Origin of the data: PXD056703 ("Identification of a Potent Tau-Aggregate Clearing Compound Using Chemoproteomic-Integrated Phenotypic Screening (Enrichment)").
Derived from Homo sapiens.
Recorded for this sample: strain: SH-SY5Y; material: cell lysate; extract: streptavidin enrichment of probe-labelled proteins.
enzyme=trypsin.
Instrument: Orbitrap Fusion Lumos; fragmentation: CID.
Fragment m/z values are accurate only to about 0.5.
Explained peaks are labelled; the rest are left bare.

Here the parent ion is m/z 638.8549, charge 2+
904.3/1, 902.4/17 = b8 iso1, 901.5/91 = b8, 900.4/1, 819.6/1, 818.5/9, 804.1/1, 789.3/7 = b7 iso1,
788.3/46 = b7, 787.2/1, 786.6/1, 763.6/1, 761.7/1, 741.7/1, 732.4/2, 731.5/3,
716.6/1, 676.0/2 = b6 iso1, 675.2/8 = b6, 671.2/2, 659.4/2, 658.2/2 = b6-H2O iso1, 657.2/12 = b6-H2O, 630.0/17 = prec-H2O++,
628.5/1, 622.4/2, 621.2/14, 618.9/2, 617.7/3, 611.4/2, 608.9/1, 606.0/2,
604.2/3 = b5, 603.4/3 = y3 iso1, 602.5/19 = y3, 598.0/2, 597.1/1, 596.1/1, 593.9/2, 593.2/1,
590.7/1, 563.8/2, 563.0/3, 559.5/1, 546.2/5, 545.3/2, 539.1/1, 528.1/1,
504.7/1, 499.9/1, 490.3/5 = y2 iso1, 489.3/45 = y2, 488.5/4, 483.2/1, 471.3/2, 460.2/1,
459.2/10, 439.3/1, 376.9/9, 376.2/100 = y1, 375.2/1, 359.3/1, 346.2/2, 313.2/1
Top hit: ETM(+15.99)EPAILK(+229.16) - 45%
Measured neutral mass: 1275.695 Da